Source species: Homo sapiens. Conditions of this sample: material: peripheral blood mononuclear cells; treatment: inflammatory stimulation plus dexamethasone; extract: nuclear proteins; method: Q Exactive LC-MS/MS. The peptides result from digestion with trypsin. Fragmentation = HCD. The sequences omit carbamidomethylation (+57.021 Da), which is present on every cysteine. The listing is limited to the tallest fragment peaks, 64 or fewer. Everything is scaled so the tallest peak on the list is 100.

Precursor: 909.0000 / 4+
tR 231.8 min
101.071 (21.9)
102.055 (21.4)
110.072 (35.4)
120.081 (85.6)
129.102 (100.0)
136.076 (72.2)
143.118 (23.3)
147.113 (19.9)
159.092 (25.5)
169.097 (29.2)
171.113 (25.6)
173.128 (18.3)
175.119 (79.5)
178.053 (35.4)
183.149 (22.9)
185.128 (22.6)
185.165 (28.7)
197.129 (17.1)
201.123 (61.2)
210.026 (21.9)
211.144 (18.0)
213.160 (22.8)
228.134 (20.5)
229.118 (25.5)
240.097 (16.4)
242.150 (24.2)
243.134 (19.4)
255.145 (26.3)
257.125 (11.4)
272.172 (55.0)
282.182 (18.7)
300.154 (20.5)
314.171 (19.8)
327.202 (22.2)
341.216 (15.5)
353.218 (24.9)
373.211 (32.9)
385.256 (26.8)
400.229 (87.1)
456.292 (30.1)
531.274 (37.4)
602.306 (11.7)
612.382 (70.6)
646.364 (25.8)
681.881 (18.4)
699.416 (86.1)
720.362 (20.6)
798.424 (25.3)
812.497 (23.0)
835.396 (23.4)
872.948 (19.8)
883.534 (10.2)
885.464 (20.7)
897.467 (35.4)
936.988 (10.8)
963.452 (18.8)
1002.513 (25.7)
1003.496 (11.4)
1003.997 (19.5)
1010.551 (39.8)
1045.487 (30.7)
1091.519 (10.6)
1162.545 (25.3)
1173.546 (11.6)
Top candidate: ALGVEQDLALPAIAVIGDQ[Deamidated]SSGKSSVLEALSGVALPR
Estimated probability: 65%
Also possible: ALGVEQDLALPAIAVIGDQSSGKSSVLEALSGVALPR as its M+1 isotope (25%)
Deamidation and a 13C precursor both add about 1 Da.
Neutral mass: 3631.971 Da
Annotated peaks under the best match:
101.071 (21.9) "imm Q"
102.055 (21.4) "imm E"
110.072 (35.4) "unknown"
120.081 (85.6) "unknown"
129.102 (100.0) "unknown"
136.076 (72.2) "unknown"
143.118 (23.3) "unknown"
147.113 (19.9) "unknown"
159.092 (25.5) "unknown"
169.097 (29.2) "unknown"
171.113 (25.6) "unknown"
173.128 (18.3) "unknown"
175.119 (79.5) "y1+"
178.053 (35.4) "unknown"
183.149 (22.9) "unknown"
185.128 (22.6) "b2+"
185.165 (28.7) "unknown"
197.129 (17.1) "unknown"
201.123 (61.2) "unknown"
210.026 (21.9) "unknown"
211.144 (18.0) "unknown"
213.160 (22.8) "unknown"
228.134 (20.5) "internal-GVA"
229.118 (25.5) "unknown"
240.097 (16.4) "unknown"
242.150 (24.2) "b3+"
243.134 (19.4) "unknown"
255.145 (26.3) "y2-NH3+"
257.125 (11.4) "unknown"
272.172 (55.0) "y2+"
282.182 (18.7) "internal-ALP"
300.154 (20.5) "internal-DLA"
314.171 (19.8) "internal-LEA"
327.202 (22.2) "unknown"
341.216 (15.5) "b4+"
353.218 (24.9) "internal-ALPA"
373.211 (32.9) "unknown"
385.256 (26.8) "y3+"
400.229 (87.1) "unknown"
456.292 (30.1) "y4+"
531.274 (37.4) "unknown"
602.306 (11.7) "unknown"
612.382 (70.6) "y6+"
646.364 (25.8) "unknown"
681.881 (18.4) "unknown"
699.416 (86.1) "y7+"
720.362 (20.6) "unknown"
798.424 (25.3) "unknown"
812.497 (23.0) "y8+"
835.396 (23.4) "unknown"
872.948 (19.8) "unknown"
883.534 (10.2) "y9+"
885.464 (20.7) "unknown"
897.467 (35.4) "b9+"
936.988 (10.8) "unknown"
963.452 (18.8) "unknown"
1002.513 (25.7) "unknown"
1003.496 (11.4) "unknown"
1003.997 (19.5) "unknown"
1010.551 (39.8) "b10+"
1045.487 (30.7) "unknown"
1091.519 (10.6) "unknown"
1162.545 (25.3) "unknown"
1173.546 (11.6) "unknown"